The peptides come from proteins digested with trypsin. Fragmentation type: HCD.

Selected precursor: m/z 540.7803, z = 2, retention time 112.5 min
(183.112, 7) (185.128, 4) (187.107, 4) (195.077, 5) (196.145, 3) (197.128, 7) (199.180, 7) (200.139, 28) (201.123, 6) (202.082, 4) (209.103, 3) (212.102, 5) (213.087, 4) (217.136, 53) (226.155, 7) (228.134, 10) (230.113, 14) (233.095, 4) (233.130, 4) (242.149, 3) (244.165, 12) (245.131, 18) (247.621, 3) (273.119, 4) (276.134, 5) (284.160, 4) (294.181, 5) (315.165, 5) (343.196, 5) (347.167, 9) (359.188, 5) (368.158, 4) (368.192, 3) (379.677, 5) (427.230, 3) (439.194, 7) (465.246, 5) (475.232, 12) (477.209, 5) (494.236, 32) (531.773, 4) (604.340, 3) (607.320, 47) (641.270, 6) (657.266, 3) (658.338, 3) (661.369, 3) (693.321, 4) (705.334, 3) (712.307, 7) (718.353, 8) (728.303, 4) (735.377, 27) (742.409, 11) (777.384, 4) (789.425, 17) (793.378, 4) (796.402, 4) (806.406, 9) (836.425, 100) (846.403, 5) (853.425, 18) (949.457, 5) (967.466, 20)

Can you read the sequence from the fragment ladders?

Taking the precursor at m/z 540.7803 with its charge of 2+, we get a neutral mass of 1079.546 Da.

The y series is read from the C-terminus and starts from water plus a proton (19.018):
y 347.167: +328.149 = a gap (residues unknown)
y 494.236: +147.069 = F
y 607.320: +113.084 = L/I
y 735.377: +128.057 = Q
y 836.425: +101.048 = T
y 967.466: +131.041 = M
From the final y ion to the full peptide (MH+): 113.09 = L/I

Together the steps give LMTQLF[gap 328.149], with each open stretch written as its mass. Mass does not tell L from I, so L stands for either.

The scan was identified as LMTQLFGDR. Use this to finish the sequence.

Gap 328.149 -> GDR (328.150)
Total: 1079.543 Da calculated, 1079.546 Da from the precursor.

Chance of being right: 0.99
Peak assignments: 836.425 = y7; 217.136 = a2; 607.320 = y5; 494.236 = y4; 735.377 = y6; 967.466 = y8; 245.131 = b2; 230.113 = internal TQ; 475.232 = y8-H2O^2; 347.167 = y3; 718.353 = y6-NH3; 949.457 = y8-H2O; 359.188 = y6-H2O^2; 212.102 = internal TQ-H2O; 477.209 = y4-NH3; 343.196 = internal TQL; 273.119 = y2-NH3; 233.095 = internal MT; 531.773 = precursor-H2O^2; 247.621 = y4^2; 368.192 = y6^2; 242.149 = internal QL